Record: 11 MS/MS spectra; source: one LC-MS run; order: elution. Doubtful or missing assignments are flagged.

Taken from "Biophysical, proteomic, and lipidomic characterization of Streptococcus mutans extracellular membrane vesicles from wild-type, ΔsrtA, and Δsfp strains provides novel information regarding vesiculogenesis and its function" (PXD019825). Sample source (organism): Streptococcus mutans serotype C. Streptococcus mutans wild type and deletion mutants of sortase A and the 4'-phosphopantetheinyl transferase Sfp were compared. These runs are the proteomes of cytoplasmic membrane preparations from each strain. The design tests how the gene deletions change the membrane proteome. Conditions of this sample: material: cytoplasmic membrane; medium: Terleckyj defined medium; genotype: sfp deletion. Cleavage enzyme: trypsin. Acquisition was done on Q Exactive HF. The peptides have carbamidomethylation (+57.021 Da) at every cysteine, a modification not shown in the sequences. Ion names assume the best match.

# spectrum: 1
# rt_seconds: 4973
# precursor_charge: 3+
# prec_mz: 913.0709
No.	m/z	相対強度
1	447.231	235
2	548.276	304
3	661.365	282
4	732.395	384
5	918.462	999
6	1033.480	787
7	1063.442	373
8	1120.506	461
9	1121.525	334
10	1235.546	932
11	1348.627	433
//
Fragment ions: 447.231 y4 | 548.276 y5 +T | 661.365 y6 +L | 732.395 y7 +A | 918.462 y9 +GE | 1033.480 y10 +N(deam) | 1120.506 y11 +S | 1235.546 y12 +D | 1348.627 y13 +L | 1063.442 b9
Candidate sequences:
* FEADKDGNWYYLDSN(deam)GEALTGSQR (probable)

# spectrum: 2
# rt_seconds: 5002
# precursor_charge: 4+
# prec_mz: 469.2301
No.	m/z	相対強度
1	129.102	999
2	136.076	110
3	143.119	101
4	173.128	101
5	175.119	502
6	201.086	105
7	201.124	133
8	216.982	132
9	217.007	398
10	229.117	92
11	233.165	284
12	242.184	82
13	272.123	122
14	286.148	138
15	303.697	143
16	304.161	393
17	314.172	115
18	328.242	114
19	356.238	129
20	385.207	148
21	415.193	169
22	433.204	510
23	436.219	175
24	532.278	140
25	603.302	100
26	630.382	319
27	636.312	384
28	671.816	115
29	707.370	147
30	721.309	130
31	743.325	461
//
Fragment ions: 175.119 y1 +R | 304.161 y2 +E | 433.204 y3 +E | 532.278 y4 +V | 603.302 y5 +A | 743.325 y13^2 | 636.312 b11^2 | 671.816 b12^2 +A | 286.148 y2-H2O | 415.193 y3-H2O | 233.165 a2 | 201.086 int. EA | 201.124 int. VE-CO | 229.117 int. VE | 242.184 int. LK
Candidate sequences:
* FLKPGFEAITEAVEER with a calcium ion in place of two protons (+37.947 Da) (unlocalised) (possible)

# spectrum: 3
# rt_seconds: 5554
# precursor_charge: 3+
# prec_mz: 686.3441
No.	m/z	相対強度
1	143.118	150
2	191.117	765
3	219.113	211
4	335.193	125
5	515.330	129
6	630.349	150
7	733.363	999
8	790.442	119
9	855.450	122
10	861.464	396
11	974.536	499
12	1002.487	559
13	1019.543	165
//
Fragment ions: 733.363 y6 | 861.464 y7 +K | 974.536 y8 +L | 219.113 b2 +AF | 191.117 a2
Candidate sequences:
* AFESNAADYILKPFEQGR as its M+1 isotope (possible)

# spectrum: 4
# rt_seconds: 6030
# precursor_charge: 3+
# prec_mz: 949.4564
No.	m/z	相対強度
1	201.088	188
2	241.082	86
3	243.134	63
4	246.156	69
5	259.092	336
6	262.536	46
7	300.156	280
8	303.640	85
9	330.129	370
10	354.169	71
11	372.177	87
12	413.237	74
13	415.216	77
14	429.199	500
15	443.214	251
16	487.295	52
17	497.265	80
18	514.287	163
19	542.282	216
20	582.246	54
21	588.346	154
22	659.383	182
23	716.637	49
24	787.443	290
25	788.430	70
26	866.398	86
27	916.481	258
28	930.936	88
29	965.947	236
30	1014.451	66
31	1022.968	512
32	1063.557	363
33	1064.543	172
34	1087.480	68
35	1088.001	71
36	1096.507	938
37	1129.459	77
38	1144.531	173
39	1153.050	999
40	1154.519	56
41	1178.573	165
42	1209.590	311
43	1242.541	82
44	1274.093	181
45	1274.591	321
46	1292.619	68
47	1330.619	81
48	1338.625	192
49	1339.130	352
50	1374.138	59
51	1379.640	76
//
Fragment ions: nothing assigned
Candidate sequences: unidentified

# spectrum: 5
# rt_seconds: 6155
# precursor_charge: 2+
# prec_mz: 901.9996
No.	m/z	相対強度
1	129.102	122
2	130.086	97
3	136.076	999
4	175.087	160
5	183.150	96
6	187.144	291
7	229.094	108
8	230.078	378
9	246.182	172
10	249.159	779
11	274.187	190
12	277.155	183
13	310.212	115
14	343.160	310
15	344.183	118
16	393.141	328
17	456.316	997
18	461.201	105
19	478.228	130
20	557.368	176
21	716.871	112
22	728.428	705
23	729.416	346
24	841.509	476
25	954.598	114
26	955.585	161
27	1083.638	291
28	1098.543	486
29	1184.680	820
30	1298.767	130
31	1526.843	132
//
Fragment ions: 246.182 y2 +VK | 456.316 y4 +PI | 557.368 y5 +T | 728.428 y7 +GN | 841.509 y8 +I | 954.598 y9 +L | 1083.638 y10 +E | 1184.680 y11 +T | 1526.843 y14 +N(deam)NI | 277.155 b2 +IY | 129.102 y1-H2O | 130.086 y1-NH3 | 249.159 a2 | 230.078 int. N(deam)N | 310.212 int. PIV | 343.160 int. N(deam)NI | 344.183 int. ITE | 393.141 int. YN(deam)N | 136.076 imm Y
Candidate sequences:
* IYN(deam)NITELIGNTPIVK (possible)
* IYNN(deam)ITELIGNTPIVK (unlikely)

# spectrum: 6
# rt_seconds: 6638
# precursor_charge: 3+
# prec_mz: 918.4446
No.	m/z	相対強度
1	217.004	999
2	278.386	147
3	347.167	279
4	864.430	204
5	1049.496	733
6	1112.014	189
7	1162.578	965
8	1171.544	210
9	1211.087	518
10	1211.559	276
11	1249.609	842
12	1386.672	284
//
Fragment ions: 347.167 y3 +GN(deam)R | 864.430 y7 | 1049.496 y9 +GQ | 1162.578 y10 +L | 1249.609 y11 +S | 1386.672 y12 +H
Candidate sequences:
* GIYPTSANFSTDLHSLGQFIQEGN(deam)R (probable)

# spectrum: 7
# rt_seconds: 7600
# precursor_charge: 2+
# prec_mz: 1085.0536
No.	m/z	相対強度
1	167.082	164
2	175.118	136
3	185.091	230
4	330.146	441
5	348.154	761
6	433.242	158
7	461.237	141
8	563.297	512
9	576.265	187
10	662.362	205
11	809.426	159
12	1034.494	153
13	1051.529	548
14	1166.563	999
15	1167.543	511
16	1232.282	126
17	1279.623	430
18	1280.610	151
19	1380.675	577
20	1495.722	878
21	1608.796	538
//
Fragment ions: 175.118 y1 +R | 563.297 y5 | 662.362 y6 +V | 809.426 y7 +F | 1051.529 y9 +QN | 1166.563 y10 +D | 1279.623 y11 +I | 1380.675 y12 +T | 1495.722 y13 +D | 1608.796 y14 +I | 1034.494 y9-NH3 | 167.082 int. PS-H2O | 185.091 int. PS | 348.154 int. PSY | 461.237 int. LPSY | 576.265 int. PSYID
Candidate sequences:
* VLPSYIDTIDQNFVGSLMR as its M+1 isotope (confident)

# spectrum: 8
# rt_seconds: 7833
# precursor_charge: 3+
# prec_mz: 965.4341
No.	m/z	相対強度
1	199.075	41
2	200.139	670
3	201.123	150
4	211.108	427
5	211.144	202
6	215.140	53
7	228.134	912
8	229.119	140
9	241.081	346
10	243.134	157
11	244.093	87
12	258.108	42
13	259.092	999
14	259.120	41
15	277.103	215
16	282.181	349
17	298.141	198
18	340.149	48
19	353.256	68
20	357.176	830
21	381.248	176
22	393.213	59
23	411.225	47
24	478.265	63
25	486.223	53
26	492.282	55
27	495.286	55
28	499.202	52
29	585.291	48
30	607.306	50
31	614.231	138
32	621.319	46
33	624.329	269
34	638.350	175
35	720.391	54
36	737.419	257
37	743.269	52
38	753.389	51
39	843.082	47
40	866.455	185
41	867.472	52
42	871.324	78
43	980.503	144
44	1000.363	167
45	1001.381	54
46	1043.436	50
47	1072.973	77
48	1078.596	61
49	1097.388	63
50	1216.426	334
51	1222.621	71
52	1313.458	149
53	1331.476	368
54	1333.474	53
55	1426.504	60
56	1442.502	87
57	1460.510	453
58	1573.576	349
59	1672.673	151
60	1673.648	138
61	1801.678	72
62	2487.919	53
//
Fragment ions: 277.103 y2 +EE | 614.231 y5 +D(na)TV | 743.269 y6 +E | 871.324 y7 +Q | 1000.363 y8 +E | 1216.426 y10 +SE | 1331.476 y11 +D | 1460.510 y12 +E | 1573.576 y13 +I | 1672.673 y14 +V | 1801.678 y15 +E | 228.134 b2 +NL | 357.176 b3 +E | 638.350 b6 +PLA | 737.419 b7 +V | 980.503 b9 +NE | 1222.621 b11 +IE | 259.092 y2-H2O | 1313.458 y11-H2O | 1442.502 y12-H2O | 211.108 b2-NH3 | 340.149 b3-NH3 | 621.319 b6-NH3 | 720.391 b7-NH3 | 200.139 a2 | 201.123 int. TV | 211.144 int. PL | 215.140 int. LE-CO | 229.119 int. EV | 243.134 int. LE | 244.093 int. NE | 258.108 int. EQ | 282.181 int. PLA | 381.248 int. PLAV | 411.225 int. EPLA | 624.329 int. PLAVNE
Candidate sequences:
* NLEPLAVNEIEVIEDSEEQEDTVEE + a sodium ion in place of a proton (+21.982 Da) (site open) (probable)

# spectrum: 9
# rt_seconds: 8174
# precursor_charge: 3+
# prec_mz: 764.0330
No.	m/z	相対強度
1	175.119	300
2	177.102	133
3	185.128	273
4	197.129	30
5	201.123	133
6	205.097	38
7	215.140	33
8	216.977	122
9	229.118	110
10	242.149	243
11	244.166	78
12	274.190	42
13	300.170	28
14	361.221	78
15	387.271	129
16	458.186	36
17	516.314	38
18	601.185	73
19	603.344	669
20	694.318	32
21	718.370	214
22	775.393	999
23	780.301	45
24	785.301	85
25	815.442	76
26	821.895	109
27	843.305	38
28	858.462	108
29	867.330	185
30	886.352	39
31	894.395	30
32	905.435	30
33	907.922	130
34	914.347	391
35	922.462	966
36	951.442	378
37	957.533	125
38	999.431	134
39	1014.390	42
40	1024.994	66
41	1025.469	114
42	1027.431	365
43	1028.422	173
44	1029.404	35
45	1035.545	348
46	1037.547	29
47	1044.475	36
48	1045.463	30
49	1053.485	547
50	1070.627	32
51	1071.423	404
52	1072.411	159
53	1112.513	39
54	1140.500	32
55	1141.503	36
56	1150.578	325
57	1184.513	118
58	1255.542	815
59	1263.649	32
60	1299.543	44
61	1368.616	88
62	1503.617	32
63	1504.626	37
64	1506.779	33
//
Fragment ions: 175.119 y1 +R | 274.190 y2 +V | 387.271 y3 +L | 516.314 y4 +E | 603.344 y5 +S | 718.370 y6 +D | 775.393 y7 +G | 922.462 y8 +F | 1035.545 y9 +I | 1150.578 y10 +D | 1263.649 y11 +I | 821.895 y14^2 +D(na)EI | 907.922 y16^2 +GD | 951.442 y17^2 +S | 1053.485 y19^2 +GF | 185.128 b2 +AL | 242.149 b3 +G | 785.301 b8 | 914.347 b9 +E | 1027.431 b10 +I | 1255.542 b12 +ID | 1368.616 b13 +I | 905.435 y8-NH3 | 1044.475 y19-H2O^2 | 886.352 a9 | 999.431 a10 | 177.102 int. GF-CO | 201.123 int. ID-CO | 205.097 int. GF | 229.118 int. ID
Candidate sequences:
* ALGFSGDDEIIDIFGDSELVR + a sodium ion in place of a proton (+21.982 Da) (site open) (probable)

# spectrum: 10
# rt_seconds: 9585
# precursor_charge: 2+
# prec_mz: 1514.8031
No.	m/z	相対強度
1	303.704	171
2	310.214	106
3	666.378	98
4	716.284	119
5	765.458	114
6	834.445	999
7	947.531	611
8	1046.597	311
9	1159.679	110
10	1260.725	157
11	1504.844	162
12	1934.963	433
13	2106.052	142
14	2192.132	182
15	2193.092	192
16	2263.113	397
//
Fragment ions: 834.445 y7 | 947.531 y8 +L | 1046.597 y9 +V | 1159.679 y10 +L | 1260.725 y11 +T | 1504.844 y13 +ML | 1934.963 y17 | 2192.132 y20 +SGI | 666.378 b7 | 765.458 b8 +V | 310.214 int. PLV
Candidate sequences:
* VLGADPLVASGIGEEDMLTLVLPYIQSAR as its M+1 isotope (probable)

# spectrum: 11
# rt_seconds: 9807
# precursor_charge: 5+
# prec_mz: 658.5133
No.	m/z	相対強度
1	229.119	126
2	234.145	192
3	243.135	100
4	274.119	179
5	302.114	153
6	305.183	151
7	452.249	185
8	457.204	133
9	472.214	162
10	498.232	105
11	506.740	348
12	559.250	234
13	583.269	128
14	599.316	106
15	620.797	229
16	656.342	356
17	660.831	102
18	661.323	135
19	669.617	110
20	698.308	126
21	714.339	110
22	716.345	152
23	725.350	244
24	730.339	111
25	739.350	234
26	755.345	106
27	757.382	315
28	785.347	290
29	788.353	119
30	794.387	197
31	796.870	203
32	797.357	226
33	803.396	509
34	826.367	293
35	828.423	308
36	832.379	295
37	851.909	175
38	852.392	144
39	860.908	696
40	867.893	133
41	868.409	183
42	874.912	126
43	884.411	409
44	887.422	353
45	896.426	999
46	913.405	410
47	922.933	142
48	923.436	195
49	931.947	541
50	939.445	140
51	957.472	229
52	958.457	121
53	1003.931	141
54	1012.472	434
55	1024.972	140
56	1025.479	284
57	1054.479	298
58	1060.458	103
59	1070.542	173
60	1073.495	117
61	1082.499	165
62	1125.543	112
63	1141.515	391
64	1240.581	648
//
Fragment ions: 234.145 y2 +SK | 305.183 y3 +A | 452.249 y4 +F | 599.316 y5 +F | 656.342 y6 +G | 757.382 y7 +T | 828.423 y8 +A | 957.472 y9 +E | 1070.542 y10 +L | 725.350 y13^2 +E(ca)IV | 803.396 y15^2 +GV | 860.908 y16^2 +D | 896.426 y17^2 +A | 931.947 y18^2 +A | 1024.972 y19^2 +W | 1082.499 y20^2 +D | 884.411 b8 | 1012.472 b9 +Q | 506.740 b9^2 | 1125.543 b10 +I | 1240.581 b11 +D | 620.797 b11^2 | 1003.931 b18^2 | 1060.458 b19^2 +I | 939.445 y9-H2O | 716.345 y13-H2O^2 | 794.387 y15-H2O^2 | 851.909 y16-H2O^2 | 852.392 y16-NH3^2 | 887.422 y17-H2O^2 | 922.933 y18-H2O^2 | 923.436 y18-NH3^2 | 1073.495 y20-H2O^2 | 498.232 b9-NH3^2 | 229.119 int. ID | 243.135 int. LE | 274.119 int. DW-CO | 302.114 int. DW | 472.214 int. AERD | 583.269 int. PEQID | 1025.479 y19^2 M+1
Candidate sequences:
* VSAERDPEQIDWAADGVEIVLEATGFFASK, carrying a calcium ion in place of two protons (+37.947 Da) at an undetermined site (probable)